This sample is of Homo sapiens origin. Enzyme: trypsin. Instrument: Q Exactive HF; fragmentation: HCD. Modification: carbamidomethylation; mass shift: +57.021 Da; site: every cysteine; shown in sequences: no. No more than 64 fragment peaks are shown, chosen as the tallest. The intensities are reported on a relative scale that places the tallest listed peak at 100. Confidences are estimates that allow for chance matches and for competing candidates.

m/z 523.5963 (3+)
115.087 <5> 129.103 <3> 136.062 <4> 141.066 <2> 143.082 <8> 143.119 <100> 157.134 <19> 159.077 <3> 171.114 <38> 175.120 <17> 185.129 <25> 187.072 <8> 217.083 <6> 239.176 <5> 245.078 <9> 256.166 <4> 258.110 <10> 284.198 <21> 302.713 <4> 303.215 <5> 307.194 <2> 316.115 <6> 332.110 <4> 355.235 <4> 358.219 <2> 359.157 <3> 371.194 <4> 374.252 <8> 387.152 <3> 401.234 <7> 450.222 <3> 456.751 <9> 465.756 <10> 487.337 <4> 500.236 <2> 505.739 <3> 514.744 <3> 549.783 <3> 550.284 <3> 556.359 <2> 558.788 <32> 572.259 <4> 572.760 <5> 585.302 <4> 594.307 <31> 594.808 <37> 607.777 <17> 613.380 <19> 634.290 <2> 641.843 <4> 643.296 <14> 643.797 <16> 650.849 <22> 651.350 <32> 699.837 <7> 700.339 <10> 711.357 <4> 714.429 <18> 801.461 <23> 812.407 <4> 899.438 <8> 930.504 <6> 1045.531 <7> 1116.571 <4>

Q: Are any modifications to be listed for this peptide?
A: Yes, it has phosphorylation on S11.

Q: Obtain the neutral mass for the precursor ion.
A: The m/z less the proton mass (1.00728), all multiplied by 3, is 1567.767 Da.

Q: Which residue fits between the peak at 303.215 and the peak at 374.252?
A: A gap of 71.037 fits alanine (A), residue mass 71.037.

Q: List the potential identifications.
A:
1. GILAADESTGS[Phospho]IAKR, probability 99%

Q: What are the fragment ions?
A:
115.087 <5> [internal-AA-CO] 129.103 <3> [unknown] 136.062 <4> [unknown] 141.066 <2> [internal-TG-H2O] 143.082 <8> [internal-AA] 143.119 <100> [a(2)] 157.134 <19> [internal-LA-CO] 159.077 <3> [internal-TG] 171.114 <38> [b(2)] 175.120 <17> [y(1)] 185.129 <25> [internal-LA] 187.072 <8> [internal-AD] 217.083 <6> [internal-ES] 239.176 <5> [unknown] 245.078 <9> [internal-DE] 256.166 <4> [internal-LAA] 258.110 <10> [internal-AAD] 284.198 <21> [b(3)] 302.713 <4> [unknown] 303.215 <5> [y(2)] 307.194 <2> [y(6)-H3PO4++] 316.115 <6> [internal-ADE] 332.110 <4> [internal-DES] 355.235 <4> [b(4)] 358.219 <2> [unknown] 359.157 <3> [unknown] 371.194 <4> [internal-LAAD] 374.252 <8> [y(3)] 387.152 <3> [internal-AADE] 401.234 <7> [y(8)-H3PO4++] 450.222 <3> [y(8)++] 456.751 <9> [unknown] 465.756 <10> [y(9)-H3PO4++] 487.337 <4> [y(4)] 500.236 <2> [unknown] 505.739 <3> [y(9)-H2O++] 514.744 <3> [y(9)++] 549.783 <3> [unknown] 550.284 <3> [unknown] 556.359 <2> [y(5)-H3PO4] 558.788 <32> [y(11)-H3PO4++] 572.259 <4> [y(10)++] 572.760 <5> [y(10)++ isotope] 585.302 <4> [unknown] 594.307 <31> [y(12)-H3PO4++] 594.808 <37> [y(12)-H3PO4++ isotope] 607.777 <17> [y(11)++] 613.380 <19> [y(6)-H3PO4] 634.290 <2> [y(12)-H2O++] 641.843 <4> [unknown] 643.296 <14> [y(12)++] 643.797 <16> [y(12)++ isotope] 650.849 <22> [y(13)-H3PO4++] 651.350 <32> [y(13)-H3PO4++ isotope] 699.837 <7> [y(13)++] 700.339 <10> [y(13)++ isotope] 711.357 <4> [y(6)] 714.429 <18> [y(7)-H3PO4] 801.461 <23> [y(8)-H3PO4] 812.407 <4> [y(7)] 899.438 <8> [y(8)] 930.504 <6> [y(9)-H3PO4] 1045.531 <7> [y(10)-H3PO4] 1116.571 <4> [y(11)-H3PO4]

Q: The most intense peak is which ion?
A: m/z 143.119 is a(2): the first 2 residues (GI), charge 1+, minus CO.

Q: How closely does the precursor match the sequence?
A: Calculated m/z: 523.5942; error: +4.1 ppm.

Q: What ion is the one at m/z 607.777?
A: Ion y(11)++ is the peak at m/z 607.777: the last 11 residues (ADESTGSIAKR), charge 2+.